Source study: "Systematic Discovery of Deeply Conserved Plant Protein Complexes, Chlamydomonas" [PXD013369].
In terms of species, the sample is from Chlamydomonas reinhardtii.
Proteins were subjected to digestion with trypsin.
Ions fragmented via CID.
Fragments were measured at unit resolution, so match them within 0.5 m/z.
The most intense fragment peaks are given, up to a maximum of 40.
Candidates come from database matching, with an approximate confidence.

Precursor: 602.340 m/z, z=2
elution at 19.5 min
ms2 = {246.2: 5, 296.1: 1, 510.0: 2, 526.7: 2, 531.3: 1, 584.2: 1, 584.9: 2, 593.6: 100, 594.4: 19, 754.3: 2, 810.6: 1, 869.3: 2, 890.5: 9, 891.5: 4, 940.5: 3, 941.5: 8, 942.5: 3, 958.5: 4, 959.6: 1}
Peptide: QGKPYVAVDVK
Confidence: 0.90
Modifications: none | Elemental formula: C55H90N14O16 | Calculated mass: 1202.6659 Da | Share of listed intensity explained: 82% | Backbone bonds with an ion: 3 of 10 | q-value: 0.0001 | Order not shown by the fragments: Q1-G2, P4-D9, V10-K11
Peak identities:
  246.2 y2 +VK
  890.5 y8
  510.0 y9(2+) +K
  958.5 b9
  296.1 b3-H2O
  940.5 b9-H2O
  941.5 b9-NH3
  593.6 prec-H2O(2+)
  891.5 y8 13C
  942.5 b9-NH3 13C
  959.6 b9 13C